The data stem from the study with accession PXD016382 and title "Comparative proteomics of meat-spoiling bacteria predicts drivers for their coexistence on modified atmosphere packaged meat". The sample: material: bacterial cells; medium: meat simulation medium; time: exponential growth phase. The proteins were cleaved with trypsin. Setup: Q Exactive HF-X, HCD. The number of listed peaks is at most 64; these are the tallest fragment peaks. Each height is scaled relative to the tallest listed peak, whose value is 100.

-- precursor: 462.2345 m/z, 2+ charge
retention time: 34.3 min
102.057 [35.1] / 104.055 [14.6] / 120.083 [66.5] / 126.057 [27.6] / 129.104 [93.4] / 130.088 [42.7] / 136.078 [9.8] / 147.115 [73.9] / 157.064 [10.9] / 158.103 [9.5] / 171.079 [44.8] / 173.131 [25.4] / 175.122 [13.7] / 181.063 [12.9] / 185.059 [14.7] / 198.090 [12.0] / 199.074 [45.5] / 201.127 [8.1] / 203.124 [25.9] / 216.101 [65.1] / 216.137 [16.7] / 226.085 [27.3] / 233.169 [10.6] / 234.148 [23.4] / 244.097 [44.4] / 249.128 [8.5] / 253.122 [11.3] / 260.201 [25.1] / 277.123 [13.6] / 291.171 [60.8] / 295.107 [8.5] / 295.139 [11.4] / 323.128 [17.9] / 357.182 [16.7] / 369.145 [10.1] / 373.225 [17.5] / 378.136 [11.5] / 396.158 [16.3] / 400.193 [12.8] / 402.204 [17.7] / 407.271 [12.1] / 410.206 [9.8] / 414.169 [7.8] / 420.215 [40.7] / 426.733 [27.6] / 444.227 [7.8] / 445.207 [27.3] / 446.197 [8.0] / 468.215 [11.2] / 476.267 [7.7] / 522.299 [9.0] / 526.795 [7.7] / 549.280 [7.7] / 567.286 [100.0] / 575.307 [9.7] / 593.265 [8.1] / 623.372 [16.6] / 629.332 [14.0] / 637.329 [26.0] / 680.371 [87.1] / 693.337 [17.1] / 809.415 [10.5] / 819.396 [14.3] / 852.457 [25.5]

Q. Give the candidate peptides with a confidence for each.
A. NELFEGSK (99%)

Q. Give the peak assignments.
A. {"imm. E": 102.057, "imm. F": 120.083, "y1-H2O": 129.104, "y1-NH3": 130.088, "y1": 147.115, "a2": 216.101, "y2-H2O": 216.137, "b2-H2O": 226.085, "y2": 234.148, "b2": 244.097, "internal FE-CO": 249.128, "internal FE": 277.123, "y3": 291.171, "b3": 357.182, "y4-H2O": 402.204, "y4": 420.215, "y5-H2O": 549.280, "y5": 567.286, "y6": 680.371, "y7": 809.415}

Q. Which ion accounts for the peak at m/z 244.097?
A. The peak at m/z 244.097 belongs to b2, i.e. the first 2 residues (NE), charge 1+.

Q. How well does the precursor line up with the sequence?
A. The calculated value is m/z 462.2271, and the resulting error is +16.0 ppm.